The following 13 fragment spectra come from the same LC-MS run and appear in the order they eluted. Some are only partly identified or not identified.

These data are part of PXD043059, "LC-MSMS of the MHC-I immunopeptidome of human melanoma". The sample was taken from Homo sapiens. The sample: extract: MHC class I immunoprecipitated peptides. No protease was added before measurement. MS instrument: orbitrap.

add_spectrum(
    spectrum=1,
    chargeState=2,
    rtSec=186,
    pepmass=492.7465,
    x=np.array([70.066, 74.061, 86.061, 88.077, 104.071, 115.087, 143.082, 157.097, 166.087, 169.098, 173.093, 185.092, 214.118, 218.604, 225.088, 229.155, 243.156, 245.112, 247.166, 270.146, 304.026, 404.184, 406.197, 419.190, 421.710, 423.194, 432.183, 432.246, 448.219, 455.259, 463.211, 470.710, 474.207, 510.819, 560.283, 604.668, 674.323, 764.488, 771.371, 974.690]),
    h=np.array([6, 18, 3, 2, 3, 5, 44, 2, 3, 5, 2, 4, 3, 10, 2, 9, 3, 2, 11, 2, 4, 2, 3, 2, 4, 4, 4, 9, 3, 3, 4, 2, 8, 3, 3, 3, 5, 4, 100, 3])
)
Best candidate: AAAPNNGQNK [45%]
Ion assignments: {"70.066": "imm P", "115.087": "a2", "143.082": "b2", "169.098": "internal AP", "214.118": "b3", "421.710": "y8^2", "560.283": "y5", "674.323": "y6", "771.371": "y7"}

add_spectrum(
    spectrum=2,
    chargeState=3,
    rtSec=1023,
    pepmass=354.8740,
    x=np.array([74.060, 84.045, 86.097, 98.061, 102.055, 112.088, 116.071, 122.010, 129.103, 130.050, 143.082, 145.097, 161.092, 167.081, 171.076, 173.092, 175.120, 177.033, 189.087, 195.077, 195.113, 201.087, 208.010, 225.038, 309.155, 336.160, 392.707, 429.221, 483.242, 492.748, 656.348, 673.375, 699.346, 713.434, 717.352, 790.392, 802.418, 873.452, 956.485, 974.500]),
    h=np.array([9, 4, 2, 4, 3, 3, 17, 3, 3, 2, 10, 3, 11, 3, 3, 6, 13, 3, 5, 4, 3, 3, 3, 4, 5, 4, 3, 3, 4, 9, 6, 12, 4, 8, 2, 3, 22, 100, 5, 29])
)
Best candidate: TTFPKANKR [25%]
Ion assignments: {"74.060": "a1", "112.088": "imm R-NH3", "175.120": "y1", "429.221": "b4-H2O", "713.434": "y6"}

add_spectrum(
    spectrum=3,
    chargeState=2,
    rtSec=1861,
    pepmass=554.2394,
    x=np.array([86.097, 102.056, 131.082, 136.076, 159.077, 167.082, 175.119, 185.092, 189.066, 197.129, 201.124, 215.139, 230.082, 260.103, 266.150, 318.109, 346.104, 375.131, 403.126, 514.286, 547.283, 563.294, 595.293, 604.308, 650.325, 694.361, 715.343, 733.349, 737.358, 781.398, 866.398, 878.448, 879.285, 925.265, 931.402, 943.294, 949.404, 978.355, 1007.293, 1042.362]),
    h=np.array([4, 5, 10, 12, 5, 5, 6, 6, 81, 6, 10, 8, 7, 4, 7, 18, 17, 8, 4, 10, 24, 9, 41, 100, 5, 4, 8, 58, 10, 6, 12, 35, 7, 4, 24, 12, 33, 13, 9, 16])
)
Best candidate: none found

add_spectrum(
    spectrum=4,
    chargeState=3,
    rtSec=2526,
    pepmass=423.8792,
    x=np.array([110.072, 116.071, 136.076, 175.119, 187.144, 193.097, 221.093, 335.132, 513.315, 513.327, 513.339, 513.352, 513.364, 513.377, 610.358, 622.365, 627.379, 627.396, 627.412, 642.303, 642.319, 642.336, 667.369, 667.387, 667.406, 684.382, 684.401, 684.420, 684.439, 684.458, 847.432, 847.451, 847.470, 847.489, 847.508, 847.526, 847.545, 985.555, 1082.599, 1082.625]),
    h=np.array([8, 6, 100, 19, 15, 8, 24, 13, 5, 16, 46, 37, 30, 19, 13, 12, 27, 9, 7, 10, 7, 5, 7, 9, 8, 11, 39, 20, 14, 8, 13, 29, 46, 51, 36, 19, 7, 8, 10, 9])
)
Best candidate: none found

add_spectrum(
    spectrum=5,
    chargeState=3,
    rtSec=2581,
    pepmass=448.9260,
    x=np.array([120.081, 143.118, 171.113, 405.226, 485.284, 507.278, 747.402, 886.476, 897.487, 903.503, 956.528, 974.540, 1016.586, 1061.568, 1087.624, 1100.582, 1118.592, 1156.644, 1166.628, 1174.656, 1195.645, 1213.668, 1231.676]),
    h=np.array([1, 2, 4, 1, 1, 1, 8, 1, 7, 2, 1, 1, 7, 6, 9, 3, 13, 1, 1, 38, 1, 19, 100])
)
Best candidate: no reliable match

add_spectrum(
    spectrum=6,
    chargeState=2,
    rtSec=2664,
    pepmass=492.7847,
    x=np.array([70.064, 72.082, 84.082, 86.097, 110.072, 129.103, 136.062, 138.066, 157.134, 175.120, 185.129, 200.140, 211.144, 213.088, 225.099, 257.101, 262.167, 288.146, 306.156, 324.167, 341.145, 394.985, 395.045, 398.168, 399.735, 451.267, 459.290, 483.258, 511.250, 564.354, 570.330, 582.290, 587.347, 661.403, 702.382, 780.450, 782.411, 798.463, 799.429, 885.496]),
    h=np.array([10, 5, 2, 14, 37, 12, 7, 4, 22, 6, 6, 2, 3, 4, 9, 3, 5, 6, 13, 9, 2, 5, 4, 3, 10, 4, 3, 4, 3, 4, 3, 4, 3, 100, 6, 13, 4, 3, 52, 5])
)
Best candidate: VSHPIIYR [95%]
Ion assignments: {"70.064": "imm P", "72.082": "imm V", "86.097": "imm L/I", "110.072": "imm H", "175.120": "y1", "211.144": "internal PI", "225.099": "internal SH", "306.156": "b3-H2O", "324.167": "b3", "399.735": "y6^2", "451.267": "y3", "564.354": "y4", "661.403": "y5", "798.463": "y6", "885.496": "y7"}

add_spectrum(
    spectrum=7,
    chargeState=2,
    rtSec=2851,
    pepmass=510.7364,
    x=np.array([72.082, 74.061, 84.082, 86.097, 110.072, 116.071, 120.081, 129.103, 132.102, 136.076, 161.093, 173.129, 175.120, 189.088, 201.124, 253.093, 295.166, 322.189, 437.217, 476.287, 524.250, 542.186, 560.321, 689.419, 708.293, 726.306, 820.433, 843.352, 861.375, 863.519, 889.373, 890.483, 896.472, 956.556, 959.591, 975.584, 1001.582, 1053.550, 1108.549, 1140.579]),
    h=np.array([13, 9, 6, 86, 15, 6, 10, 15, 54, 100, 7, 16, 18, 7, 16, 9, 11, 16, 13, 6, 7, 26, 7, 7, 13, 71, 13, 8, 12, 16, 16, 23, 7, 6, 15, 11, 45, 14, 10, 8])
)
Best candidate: ALHDSSDYL [85%]
Ion assignments: {"86.097": "imm L/I", "110.072": "imm H", "132.102": "y1", "136.076": "imm Y", "253.093": "internal HD", "295.166": "y2", "322.189": "b3", "437.217": "b4", "524.250": "b5", "708.293": "b7-H2O", "726.306": "b7", "861.375": "a8", "889.373": "b8"}

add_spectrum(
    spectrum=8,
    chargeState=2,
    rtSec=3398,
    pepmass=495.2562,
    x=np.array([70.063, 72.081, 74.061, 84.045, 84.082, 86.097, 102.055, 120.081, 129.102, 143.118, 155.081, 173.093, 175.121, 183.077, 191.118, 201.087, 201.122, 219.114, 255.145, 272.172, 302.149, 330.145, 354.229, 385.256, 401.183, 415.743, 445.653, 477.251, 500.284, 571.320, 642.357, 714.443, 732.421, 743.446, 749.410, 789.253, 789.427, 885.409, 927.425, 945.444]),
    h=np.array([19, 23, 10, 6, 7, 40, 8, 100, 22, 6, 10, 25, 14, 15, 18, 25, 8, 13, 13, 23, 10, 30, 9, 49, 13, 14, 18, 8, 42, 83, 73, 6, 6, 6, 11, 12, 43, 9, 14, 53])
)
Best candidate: EAFAADIPR [99%]
Ion assignments: {"70.063": "imm P", "84.045": "imm E-H2O", "86.097": "imm L/I", "102.055": "a1", "120.081": "imm F", "173.093": "a2", "175.121": "y1", "183.077": "b2-H2O", "191.118": "internal AF-CO", "201.087": "b2", "219.114": "internal AF", "255.145": "y2-NH3", "272.172": "y2", "330.145": "b3-H2O", "385.256": "y3", "401.183": "b4-H2O", "500.284": "y4", "571.320": "y5", "642.357": "y6", "789.427": "y7"}

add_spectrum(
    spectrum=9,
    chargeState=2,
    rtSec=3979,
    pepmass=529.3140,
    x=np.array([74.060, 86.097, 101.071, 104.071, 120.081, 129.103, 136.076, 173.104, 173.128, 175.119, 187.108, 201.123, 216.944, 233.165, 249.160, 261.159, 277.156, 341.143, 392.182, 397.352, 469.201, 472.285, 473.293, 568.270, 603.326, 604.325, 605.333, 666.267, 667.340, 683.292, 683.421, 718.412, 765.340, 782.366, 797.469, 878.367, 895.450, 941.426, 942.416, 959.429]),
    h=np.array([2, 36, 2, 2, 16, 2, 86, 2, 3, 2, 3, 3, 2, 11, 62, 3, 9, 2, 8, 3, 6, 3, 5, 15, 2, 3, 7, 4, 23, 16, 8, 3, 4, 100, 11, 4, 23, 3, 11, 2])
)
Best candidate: unidentified

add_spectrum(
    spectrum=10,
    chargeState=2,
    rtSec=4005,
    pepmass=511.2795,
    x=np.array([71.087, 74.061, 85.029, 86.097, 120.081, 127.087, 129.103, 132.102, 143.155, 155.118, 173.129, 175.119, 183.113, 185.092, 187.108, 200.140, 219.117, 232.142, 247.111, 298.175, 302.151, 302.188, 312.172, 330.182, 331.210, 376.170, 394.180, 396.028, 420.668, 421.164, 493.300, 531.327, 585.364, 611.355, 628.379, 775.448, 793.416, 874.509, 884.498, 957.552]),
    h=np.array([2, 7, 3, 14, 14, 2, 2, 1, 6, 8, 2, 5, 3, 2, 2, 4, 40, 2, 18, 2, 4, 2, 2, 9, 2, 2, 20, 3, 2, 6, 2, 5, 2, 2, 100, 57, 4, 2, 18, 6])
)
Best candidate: no confident match

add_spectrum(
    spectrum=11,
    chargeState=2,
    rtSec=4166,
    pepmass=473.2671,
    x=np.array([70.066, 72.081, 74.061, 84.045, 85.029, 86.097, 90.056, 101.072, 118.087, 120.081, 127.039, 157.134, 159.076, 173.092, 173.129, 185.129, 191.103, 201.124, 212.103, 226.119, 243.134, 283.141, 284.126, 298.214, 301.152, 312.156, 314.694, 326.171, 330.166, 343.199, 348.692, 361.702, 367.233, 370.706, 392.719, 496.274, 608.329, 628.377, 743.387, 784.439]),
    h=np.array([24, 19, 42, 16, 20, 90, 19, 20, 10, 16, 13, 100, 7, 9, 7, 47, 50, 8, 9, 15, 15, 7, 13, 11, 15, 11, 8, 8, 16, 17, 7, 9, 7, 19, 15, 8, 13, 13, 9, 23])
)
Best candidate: AILESLQTA [55%]
Ion assignments: {"74.061": "imm T", "84.045": "imm E-H2O", "86.097": "imm L/I", "90.056": "y1", "101.072": "imm Q", "157.134": "a2", "173.092": "y2-H2O", "173.129": "internal SL-CO", "185.129": "b2", "191.103": "y2", "201.124": "internal SL", "243.134": "internal LE", "298.214": "b3", "301.152": "y3-H2O", "312.156": "internal LES-H2O", "330.166": "internal LES", "343.199": "internal LQT", "496.274": "b5-H2O", "743.387": "y7-H2O"}

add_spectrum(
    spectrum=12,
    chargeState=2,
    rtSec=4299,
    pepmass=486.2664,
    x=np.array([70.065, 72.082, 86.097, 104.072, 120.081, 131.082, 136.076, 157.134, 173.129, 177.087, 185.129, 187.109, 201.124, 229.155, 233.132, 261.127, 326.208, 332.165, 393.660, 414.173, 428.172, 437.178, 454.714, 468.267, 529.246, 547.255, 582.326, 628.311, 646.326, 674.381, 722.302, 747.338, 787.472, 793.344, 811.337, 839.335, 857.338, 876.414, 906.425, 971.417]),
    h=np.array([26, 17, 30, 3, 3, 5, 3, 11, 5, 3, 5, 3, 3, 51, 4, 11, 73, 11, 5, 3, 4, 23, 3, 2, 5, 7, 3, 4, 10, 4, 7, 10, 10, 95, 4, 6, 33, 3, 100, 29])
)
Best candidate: not identified

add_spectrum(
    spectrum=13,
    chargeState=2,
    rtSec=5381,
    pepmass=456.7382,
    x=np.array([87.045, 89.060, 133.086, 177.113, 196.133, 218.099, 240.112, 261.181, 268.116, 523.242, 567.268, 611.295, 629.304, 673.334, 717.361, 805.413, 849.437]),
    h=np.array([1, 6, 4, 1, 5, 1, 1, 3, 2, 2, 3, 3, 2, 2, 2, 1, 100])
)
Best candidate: unknown